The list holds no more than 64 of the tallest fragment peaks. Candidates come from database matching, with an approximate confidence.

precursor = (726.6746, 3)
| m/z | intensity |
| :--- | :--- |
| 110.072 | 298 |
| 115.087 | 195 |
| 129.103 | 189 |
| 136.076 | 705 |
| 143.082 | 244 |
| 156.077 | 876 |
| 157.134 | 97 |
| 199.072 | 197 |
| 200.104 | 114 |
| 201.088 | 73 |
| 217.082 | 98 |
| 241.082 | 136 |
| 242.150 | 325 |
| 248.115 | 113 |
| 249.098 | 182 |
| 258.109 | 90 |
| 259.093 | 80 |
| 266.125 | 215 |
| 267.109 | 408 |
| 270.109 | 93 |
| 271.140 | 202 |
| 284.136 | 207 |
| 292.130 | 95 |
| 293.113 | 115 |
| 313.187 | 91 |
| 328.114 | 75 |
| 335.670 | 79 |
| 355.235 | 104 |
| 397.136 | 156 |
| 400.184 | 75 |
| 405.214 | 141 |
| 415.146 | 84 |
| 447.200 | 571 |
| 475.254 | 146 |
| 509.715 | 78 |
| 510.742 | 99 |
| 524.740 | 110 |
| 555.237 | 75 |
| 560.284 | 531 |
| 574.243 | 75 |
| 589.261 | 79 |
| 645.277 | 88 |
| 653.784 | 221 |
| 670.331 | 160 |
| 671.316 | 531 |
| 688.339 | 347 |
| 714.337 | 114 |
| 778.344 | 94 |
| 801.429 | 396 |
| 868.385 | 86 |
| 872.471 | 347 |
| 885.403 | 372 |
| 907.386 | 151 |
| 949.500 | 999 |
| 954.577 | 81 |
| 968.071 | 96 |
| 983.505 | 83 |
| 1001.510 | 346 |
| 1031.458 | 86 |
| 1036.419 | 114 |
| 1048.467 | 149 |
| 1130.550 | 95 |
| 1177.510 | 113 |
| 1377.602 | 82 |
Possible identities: {"AAQEDKAGNYEEALQLYQH": "99%"}
Modifications: none; Molecular formula: C94H140N26O34; Monoisotopic mass: 2177.0025 Da; Precursor mass error: -0.3 ppm; Backbone bonds with an ion: 14 of 18; Organism: Homo sapiens; Neutral mass: 2177.002 Da
Peak assignments: y1 (156.077), Imm-Y (136.076), y3 (447.200), y4 (560.284), y5-NH3 (671.316), y2-NH3 (267.109), y6 (801.429), b9 (885.403), y7 (872.471), y5 (688.339), y8 (1001.510), internal LQ (242.150), Imm-H (110.072), b2 (143.082), b12++ (653.784), y2-H2O (266.125), y2 (284.136), b3 (271.140), a2 (115.087), b10 (1048.467), internal QLY (405.214), internal EE-H2O (241.082), internal YE (293.113), internal AQ (200.104), b7 (714.337), b11 (1177.510), b10++ (524.740), internal LQL (355.235), internal YQ (292.130), y9 (1130.550), internal ALQ (313.187), internal QE (258.109), b12-NH3++ (645.277), b9-NH3 (868.385), b10-NH3 (1031.458), y8-H2O (983.505), b13 (1377.602), internal EE (259.093), b11++ (589.261), b4 (400.184), internal EA (201.088)

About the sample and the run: Species sampled: Homo sapiens. The fragmentation method was HCD.